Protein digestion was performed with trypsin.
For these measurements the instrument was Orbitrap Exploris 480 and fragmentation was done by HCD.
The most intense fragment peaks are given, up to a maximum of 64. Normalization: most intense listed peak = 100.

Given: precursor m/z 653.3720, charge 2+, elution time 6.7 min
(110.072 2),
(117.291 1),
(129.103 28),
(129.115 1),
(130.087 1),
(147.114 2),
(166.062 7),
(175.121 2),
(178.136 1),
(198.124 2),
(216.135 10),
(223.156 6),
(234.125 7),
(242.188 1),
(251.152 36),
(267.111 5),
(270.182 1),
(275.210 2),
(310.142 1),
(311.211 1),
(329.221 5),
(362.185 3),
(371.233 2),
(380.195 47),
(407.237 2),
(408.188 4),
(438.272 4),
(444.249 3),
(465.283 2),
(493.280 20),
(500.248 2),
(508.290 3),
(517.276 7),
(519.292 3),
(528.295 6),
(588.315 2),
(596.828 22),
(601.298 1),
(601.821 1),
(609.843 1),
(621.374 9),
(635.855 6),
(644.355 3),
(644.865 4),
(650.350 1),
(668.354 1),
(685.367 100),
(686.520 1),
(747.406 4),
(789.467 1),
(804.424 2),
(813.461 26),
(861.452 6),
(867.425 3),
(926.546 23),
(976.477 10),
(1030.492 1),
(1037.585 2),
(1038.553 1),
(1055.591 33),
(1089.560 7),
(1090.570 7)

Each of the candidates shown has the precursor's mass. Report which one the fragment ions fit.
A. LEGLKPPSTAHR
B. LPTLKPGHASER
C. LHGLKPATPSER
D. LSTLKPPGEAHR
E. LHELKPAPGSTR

E (LHELKPAPGSTR).

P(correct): 99%
Ions assigned:
175.121: y1
517.276: y5
588.315: y6
685.367: y7
813.461: y8
407.237: y8++
926.546: y9
1055.591: y10
528.295: y10++
596.828: y11++
251.152: b2
380.195: b3
493.280: b4
621.374: b5
789.467: b7
500.248: y5-NH3
1037.585: y10-H2O
519.292: y10-H2O++
362.185: b3-H2O
223.156: a2
465.283: a4
242.188: internal LK
267.111: internal HE
371.233: internal ELK
508.290: internal HELK
110.072: imm. H
129.115: imm. R
Likely co-fragmented peptide: SKIDGGPPDYKK [z=2] - y1 147.114, b2 216.135, y2 275.210, b3 329.221, y3 438.272, b4 444.249, y5 650.350, y6 747.406, y8 861.452, b9 867.425, y9 976.477, b10 1030.492, y10 1089.560